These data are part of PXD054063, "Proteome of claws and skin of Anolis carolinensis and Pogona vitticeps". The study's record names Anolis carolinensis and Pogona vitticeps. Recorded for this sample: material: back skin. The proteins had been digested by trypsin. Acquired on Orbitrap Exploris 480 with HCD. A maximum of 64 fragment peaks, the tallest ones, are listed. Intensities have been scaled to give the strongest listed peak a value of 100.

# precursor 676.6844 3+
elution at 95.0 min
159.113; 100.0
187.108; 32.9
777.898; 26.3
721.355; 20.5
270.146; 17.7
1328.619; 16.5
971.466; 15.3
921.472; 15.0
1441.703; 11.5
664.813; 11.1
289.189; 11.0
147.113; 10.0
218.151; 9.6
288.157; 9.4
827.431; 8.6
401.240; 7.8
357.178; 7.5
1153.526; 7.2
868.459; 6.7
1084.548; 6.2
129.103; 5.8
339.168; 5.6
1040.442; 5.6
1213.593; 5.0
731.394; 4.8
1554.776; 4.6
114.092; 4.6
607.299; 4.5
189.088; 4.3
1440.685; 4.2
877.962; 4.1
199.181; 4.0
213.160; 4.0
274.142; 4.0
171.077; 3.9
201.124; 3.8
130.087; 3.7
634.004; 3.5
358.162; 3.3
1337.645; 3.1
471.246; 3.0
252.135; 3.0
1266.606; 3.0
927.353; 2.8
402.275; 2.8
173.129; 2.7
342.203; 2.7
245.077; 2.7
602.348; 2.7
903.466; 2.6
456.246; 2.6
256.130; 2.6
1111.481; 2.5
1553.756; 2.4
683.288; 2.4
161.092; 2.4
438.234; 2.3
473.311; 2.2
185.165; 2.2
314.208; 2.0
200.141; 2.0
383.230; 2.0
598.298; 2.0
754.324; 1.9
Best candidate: SVSTVLLDEICHEEAIAAK (secure)
Mods: none; Formula: C87H146N22O31S; Precursor mass error: +3.4 ppm; Intensity explained: 87%; From protein: Alpha-fetoprotein-like (LOC110089918, A0A6J0V7Y0); Protein positions: 92-110; Taxon: Pogona vitticeps; Precursor neutral mass: 2027.031 Da
Ion assignments:
129.103	y1-H2O
130.087	y1-NH3
147.113	y1
159.113	a2
161.092	int. ST-CO
171.077	int. ST-H2O
185.165	int. VL-CO
187.108	b2
189.088	int. ST
200.141	y2-H2O
201.124	y2-NH3
213.160	int. VL
218.151	y2
245.077	int. DE
256.130	b3-H2O
270.146	int. VST-H2O
274.142	b3
288.157	int. VST
289.189	y3
314.208	int. TVL
342.203	int. LLD
357.178	b4-H2O
358.162	int. LDE
401.240	int. STVL
402.275	y4
456.246	b5-H2O
471.246	int. LLDE
473.311	y5
598.298	y11-H2O^2
602.348	y6
607.299	y11^2
664.813	y12^2
721.355	y13^2
731.394	y7
777.898	y14^2
827.431	y15^2
868.459	y8
877.962	y16^2
921.472	y17^2
971.466	y9
1084.548	y10
1213.593	y11
1328.619	y12
1441.703	y13
1554.776	y14